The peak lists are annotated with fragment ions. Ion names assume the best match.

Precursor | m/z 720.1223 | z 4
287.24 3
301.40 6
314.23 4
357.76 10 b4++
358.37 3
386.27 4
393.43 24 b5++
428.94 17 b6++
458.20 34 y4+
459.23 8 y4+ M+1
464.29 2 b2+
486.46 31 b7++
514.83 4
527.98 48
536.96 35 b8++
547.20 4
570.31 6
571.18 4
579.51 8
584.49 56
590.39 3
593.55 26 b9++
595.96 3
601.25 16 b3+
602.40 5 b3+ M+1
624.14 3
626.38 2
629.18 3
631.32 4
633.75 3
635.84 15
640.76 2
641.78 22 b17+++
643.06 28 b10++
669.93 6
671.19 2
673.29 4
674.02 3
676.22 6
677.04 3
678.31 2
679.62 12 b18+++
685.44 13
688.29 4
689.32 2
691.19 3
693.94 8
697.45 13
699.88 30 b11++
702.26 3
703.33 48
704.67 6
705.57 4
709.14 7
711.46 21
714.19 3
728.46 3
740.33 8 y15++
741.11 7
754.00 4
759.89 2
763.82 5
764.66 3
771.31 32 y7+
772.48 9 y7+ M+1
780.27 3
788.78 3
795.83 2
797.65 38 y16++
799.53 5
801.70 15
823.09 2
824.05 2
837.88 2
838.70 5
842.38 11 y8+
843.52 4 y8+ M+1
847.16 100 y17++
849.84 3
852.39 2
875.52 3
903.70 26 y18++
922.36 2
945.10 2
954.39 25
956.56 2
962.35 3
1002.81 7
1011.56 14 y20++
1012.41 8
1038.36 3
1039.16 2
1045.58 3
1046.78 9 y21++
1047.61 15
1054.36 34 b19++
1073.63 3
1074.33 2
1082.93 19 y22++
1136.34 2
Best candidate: [TMT6plex]-FSHLAADTIVNGAATSHLAPTDPADR (confidence 99%)
Theoretical neutral mass: 2876.4620 Da | Mass error: -0.7 ppm | Cleavages seen: 14 of 25 | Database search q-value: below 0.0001 | Protein's organism: Mus musculus | Precursor neutral mass: 2876.460 Da | Residues the ladder does not order: F1-S2, G12-H17, P20-D22, P23-R26

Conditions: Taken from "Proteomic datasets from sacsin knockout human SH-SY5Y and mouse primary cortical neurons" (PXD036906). The sample analysed here came from Mus musculus. The proteins were cleaved with trypsin. Fragmented by CID. Fragment tolerance: 0.5 m/z.